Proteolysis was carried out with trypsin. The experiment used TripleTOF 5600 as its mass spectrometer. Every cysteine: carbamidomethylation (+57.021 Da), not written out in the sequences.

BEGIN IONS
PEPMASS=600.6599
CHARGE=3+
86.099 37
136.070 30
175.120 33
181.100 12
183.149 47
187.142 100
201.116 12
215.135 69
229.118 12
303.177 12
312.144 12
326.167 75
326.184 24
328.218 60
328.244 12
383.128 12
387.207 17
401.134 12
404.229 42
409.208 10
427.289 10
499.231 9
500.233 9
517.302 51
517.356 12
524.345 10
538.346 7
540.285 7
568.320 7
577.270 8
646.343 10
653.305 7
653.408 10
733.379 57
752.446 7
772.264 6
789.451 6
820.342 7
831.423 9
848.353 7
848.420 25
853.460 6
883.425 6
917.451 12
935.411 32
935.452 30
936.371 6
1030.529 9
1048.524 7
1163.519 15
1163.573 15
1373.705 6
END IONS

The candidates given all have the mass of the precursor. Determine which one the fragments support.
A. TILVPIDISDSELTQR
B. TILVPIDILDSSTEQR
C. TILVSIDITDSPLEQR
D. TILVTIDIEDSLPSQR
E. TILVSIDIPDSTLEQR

Option A: TILVPIDISDSELTQR. b and y ions matched: 16 for A, 11 for B, 6 for C, 6 for D and 9 for E.

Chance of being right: 99%
Peaks accounted for: 86.10 is immonium L/I; 175.12 is y_1; 187.14 is a_2; 215.14 is b_2; 229.12 is internal-ID; 303.18 is y_2; 328.22 is b_3; 404.23 is y_3; 427.29 is b_4; 517.30 is y_4; 524.35 is b_5; 646.34 is y_5; 733.38 is y_6; 752.45 is b_7; 848.42 is y_7; 935.45 is y_8; 1030.53 is y_9-18; 1048.52 is y_9; 1163.57 is y_10; 1373.71 is y_12